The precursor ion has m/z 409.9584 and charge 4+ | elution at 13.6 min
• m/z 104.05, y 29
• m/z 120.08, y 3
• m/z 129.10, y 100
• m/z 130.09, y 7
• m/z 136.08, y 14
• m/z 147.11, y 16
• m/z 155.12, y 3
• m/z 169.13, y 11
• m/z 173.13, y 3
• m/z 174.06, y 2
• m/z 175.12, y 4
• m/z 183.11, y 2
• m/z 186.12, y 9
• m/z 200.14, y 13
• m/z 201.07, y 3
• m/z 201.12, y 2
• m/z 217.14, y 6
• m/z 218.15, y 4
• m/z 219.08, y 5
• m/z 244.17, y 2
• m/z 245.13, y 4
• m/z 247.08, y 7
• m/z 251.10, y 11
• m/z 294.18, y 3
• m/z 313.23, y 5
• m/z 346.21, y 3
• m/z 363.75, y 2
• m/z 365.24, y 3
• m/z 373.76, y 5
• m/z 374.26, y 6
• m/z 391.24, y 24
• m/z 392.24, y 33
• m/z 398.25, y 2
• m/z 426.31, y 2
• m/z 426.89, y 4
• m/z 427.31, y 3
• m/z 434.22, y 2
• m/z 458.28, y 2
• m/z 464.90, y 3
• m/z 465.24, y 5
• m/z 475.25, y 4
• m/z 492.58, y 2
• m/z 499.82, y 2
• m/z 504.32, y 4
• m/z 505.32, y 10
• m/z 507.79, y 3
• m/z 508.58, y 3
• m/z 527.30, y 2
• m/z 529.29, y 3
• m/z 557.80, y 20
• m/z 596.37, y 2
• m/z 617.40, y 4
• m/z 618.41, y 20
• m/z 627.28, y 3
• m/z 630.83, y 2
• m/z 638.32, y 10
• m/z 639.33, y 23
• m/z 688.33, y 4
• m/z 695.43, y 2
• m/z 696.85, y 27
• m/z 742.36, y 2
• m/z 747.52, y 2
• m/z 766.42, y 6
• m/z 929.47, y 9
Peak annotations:
147.11	y1 +K
218.15	y2 +A
346.21	y3 +Q
475.25	y4 +E
638.32	y5 +Y
766.42	y6 +K
929.47	y7 +Y
465.24	y7++
529.29	y8++ +K
557.80	y9++ +G
639.33	y10++ +Y
696.85	y11++ +D
464.90	y11+++
508.58	y12+++ +M
245.13	b2 +LM
129.10	y1-H2O
130.09	y1-NH3
201.12	y2-NH3
688.33	y11-NH3++
217.14	a2
104.05	imm M
136.08	imm Y
Rank 1: LMDYGKYKYEQAK
ID confidence: 99%
Modified residues: none
Molecular formula: C75H113N17O22S
Precursor mass error: +4.8 ppm
Bond coverage: 12 of 12
Source protein: Translation initiation factor IF-3 (infC, A0A8S0XAJ7)
Residues: 44-56
Species: Acididesulfobacillus acetoxydans
Order taken from the database: none
Probable co-eluting peptide: AKIIPFK, charge 2, m/z 408.77; its peaks: b2 200.14, y2 294.18, b3 313.23, y3 391.24, y4 504.32, y5 617.40

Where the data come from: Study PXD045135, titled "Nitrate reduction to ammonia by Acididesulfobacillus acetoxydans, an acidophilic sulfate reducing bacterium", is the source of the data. The sample was taken from Acididesulfobacillus acetoxydans. Sample details: strain: DSM 29876; material: cells; medium: anoxic basal medium with glycerol and yeast extract; time: mid-exponential phase; treatment: nitrate as electron acceptor (20 mM nitrate). The proteins were cleaved with trypsin. Fragmentation: HCD; instrument: Orbitrap Exploris 480.